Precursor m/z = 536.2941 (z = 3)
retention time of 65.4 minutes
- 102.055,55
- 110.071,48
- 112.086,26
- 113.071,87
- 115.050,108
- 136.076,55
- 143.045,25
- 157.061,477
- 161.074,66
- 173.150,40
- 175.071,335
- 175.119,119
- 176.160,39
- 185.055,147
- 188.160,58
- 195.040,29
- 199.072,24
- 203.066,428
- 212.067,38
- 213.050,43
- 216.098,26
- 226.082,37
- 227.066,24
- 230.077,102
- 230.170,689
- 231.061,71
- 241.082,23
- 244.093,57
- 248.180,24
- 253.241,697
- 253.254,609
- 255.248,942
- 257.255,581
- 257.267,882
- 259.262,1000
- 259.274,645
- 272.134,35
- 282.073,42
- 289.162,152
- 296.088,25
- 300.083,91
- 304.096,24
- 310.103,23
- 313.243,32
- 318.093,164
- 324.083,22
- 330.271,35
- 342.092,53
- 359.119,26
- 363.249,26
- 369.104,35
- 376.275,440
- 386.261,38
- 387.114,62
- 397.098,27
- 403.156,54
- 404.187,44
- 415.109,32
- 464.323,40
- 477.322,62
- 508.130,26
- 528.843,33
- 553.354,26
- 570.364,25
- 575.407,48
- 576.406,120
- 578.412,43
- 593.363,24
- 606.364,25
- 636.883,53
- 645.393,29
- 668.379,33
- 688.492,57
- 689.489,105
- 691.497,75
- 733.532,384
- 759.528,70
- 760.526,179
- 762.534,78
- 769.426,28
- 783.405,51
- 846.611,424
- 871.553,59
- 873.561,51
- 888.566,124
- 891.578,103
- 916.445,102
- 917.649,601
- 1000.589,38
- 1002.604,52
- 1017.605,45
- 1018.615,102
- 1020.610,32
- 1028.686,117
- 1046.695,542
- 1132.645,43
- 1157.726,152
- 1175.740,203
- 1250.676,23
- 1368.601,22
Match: SDDNEEALK[+229.1629]K[+229.1629] (prob. 0.99)
PTMs: a TMT 6/10/11-plex tag on K9 and a TMT 6/10/11-plex tag on K10; Matched intensity: 34%; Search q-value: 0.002; Protein: Adenylate kinase (MGAL_10B014075, A0A8B6GKD6); Organism: Mytilus galloprovincialis; Precursor neutral mass: 1605.860 Da
Fragment annotation:
102.055 → imm(E)
175.071 → a2+
185.055 → b2-H2O+
203.066 → b2+
230.170 → whole tag
300.083 → b3-H2O+
318.093 → b3+
359.119 → internal-DNE
376.275 → y1+
415.109 → b4-NH3+
636.883 → y7-NH3++
645.393 → y7++
733.532 → y2+
846.611 → y3+
917.649 → y4+
1028.686 → y5-H2O+
1046.695 → y5+
1157.726 → y6-H2O+
1175.740 → y6+

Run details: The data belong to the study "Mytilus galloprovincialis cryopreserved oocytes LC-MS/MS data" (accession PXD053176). The material is from Mytilus galloprovincialis. Conditions of this sample: material: oocytes; multiplexed conditions: seawater control, DMSO 1.5 M, ethylene glycol 1.5 M, each cryoprotectant with flash freezing or monitored slow freezing; fraction: 1. Protein digestion was performed with trypsin. Spectra were acquired on LTQ Orbitrap Elite.